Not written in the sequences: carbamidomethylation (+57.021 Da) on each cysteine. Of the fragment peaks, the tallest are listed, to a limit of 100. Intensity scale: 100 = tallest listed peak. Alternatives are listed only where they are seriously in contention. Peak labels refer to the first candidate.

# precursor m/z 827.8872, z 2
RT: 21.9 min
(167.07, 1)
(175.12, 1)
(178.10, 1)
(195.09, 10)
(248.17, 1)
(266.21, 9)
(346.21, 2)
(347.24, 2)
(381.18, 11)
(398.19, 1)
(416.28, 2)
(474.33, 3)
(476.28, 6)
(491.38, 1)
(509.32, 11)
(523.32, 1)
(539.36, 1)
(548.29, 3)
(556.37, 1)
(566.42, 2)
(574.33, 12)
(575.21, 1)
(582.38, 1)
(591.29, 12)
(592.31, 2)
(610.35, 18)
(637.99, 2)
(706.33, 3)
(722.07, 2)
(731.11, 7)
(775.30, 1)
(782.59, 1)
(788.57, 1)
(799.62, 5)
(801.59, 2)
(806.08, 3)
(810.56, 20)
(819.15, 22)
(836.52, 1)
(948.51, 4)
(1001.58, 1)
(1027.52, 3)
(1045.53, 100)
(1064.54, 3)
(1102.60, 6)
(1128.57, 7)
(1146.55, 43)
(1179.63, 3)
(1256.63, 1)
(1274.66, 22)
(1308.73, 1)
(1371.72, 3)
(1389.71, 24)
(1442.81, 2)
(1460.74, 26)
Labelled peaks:
y1: 175.12
y3: 347.24
y4: 476.28
y5: 591.29
y6: 706.33
y8: 948.51
y9: 1045.53
y10: 1146.55
y11: 1274.66
y12: 1389.71
y13: 1460.74
y13^2+: 731.11
y14^2+: 799.62
b2: 195.09
b3: 266.21
b4: 381.18
b5: 509.32
b6: 610.35
b10: 1064.54
b11: 1179.63
y9-H2O: 1027.52
y10-H2O: 1128.57
y11-H2O: 1256.63
y12-H2O: 1371.72
y13-H2O: 1442.81
y13-H2O^2+: 722.07
b3-H2O: 248.17
parent-H2O^2+: 819.15
Best hit: GHADKTPELDDETAR - very high, 99%
Calculated monoisotopic mass: 1653.7594 Da
Precursor error: +0.2 ppm
Cleavages seen: 12 of 14
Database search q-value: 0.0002
Precursor neutral mass: 1653.760 Da
Residues whose order the peaks leave open: E8-L9, T13-A14

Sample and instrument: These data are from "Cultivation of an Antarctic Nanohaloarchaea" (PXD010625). Protease used: trypsin. The spectra were recorded on Orbitrap Fusion Lumos. Fragment masses are of low resolution, good to about 0.5 m/z.